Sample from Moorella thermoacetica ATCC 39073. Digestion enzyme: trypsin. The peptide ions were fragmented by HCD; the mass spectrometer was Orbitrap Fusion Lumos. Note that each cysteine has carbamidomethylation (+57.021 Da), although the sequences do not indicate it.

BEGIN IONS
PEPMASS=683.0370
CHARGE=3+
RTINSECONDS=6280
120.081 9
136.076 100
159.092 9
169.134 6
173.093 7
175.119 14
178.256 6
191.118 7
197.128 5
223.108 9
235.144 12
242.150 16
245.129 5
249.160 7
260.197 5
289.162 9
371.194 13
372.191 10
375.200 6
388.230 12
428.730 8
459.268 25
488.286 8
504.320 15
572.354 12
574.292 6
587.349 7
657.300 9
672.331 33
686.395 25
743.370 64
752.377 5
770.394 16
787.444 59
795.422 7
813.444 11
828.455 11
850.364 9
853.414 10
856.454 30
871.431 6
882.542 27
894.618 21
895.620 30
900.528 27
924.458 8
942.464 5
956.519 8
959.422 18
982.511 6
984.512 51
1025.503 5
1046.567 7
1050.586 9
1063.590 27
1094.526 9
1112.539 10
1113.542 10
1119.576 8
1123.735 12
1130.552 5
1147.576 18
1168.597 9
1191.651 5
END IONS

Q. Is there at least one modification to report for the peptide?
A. No modifications to list.

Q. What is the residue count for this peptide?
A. Length: 18 residues.

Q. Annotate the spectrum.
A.
136.076,Y immonium
175.119,y1
242.150,int. LQ
289.162,y2
372.191,b7^2
388.230,y3
428.730,b8^2
459.268,y4
572.354,y5
574.292,b10^2
672.331,b6
686.395,y6
743.370,b7
787.444,y7
828.455,a8
856.454,b8
900.528,y8
956.519,a9
984.512,b9
1046.567,y9-NH3
1063.590,y9
1119.576,a10
1130.552,b10-NH3
1147.576,b10
1191.651,y10

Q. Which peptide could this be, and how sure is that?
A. RGETLDALQYLTNLAVNR (high, 99%)

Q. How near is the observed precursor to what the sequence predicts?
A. The mass error is +1.6 ppm, as the calculated m/z is 683.0359.

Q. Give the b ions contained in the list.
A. b6, b7, b8, b9 and b10.